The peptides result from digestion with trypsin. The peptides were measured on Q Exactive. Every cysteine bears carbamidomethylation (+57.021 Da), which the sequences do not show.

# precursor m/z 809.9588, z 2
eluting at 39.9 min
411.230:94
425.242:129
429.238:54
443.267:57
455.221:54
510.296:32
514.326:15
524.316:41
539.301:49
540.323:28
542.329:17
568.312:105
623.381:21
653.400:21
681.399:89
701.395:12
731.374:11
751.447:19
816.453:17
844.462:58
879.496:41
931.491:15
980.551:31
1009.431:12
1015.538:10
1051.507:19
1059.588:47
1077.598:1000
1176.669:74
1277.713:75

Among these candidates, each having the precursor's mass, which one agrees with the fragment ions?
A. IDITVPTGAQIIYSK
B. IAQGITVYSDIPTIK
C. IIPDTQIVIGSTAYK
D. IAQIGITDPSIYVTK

IDITVPTGAQIIYSK, candidate A.

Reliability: 0.99
Interpreted peaks: [(1077.598, "y10"), (425.242, "b4-H2O"), (568.312, "int. PTGAQI"), (1277.713, "y12"), (1176.669, "y11"), (429.238, "int. DITV"), (539.301, "y10++"), (1059.588, "y10-H2O"), (524.316, "b5-H2O"), (879.496, "y8"), (510.296, "y4"), (980.551, "y9"), (623.381, "y5"), (751.447, "y6"), (542.329, "b5"), (514.326, "a5")]